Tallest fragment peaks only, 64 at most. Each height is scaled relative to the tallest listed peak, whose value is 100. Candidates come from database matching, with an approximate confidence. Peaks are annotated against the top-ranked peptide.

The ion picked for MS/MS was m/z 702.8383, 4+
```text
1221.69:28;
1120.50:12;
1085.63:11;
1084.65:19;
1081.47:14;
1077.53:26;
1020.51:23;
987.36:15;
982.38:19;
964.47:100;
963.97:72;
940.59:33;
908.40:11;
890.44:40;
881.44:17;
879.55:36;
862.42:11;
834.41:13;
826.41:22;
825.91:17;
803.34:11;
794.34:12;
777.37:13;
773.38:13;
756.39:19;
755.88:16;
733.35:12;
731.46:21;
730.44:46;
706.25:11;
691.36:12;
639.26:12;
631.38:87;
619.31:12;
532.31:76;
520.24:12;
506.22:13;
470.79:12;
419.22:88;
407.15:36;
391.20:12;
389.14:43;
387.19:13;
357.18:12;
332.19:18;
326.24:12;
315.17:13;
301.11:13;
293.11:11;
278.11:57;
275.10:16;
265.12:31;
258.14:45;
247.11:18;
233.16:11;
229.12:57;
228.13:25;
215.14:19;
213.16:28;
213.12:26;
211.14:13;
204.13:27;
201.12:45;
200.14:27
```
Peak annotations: none made
Candidate: unassigned
Neutral mass: 2807.324 Da

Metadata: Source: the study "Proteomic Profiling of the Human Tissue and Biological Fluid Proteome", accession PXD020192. Species: Homo sapiens. Recorded for this sample: material: medulla oblongata; clinical group: normal. The protease here was trypsin. Measured on Q Exactive HF (HCD).